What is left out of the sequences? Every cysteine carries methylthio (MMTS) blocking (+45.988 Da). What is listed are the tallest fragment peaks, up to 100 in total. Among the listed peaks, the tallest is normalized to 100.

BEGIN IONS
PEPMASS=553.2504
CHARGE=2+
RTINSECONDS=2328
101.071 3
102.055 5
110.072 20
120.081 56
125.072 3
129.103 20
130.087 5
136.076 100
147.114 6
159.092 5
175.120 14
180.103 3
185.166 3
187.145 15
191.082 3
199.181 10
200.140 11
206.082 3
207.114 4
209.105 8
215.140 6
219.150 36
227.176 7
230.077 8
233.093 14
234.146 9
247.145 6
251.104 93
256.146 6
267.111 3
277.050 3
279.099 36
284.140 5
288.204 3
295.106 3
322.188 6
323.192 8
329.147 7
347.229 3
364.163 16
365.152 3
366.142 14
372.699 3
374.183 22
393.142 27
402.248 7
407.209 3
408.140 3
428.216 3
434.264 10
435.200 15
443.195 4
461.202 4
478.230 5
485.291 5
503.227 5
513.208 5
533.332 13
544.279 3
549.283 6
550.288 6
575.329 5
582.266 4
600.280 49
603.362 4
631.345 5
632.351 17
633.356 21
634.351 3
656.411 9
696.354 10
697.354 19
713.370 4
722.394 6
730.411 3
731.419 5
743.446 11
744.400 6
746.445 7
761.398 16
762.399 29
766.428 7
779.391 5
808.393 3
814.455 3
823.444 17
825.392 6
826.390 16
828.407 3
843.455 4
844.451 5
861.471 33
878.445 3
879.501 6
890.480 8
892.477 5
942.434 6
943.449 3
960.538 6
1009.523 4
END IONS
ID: YDWTYTTR (confidence 80%); other (confidence 20%)
Measured neutral mass: 1104.486 Da
Fragment matches: y1 175.120, y7 942.434, b2 279.099, a2 251.104, imm. Y 136.076, imm. W 159.092
Probable second peptide in the scan: DYEFM[+15.9949]NIR, 2+, precursor 552.25. Ions: y2 288.204, y3 402.248, b3 408.140, y4 549.283, y5 696.354, y6 825.392

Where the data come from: Organism(s): Saccharomyces cerevisiae. Protein cleavage by trypsin.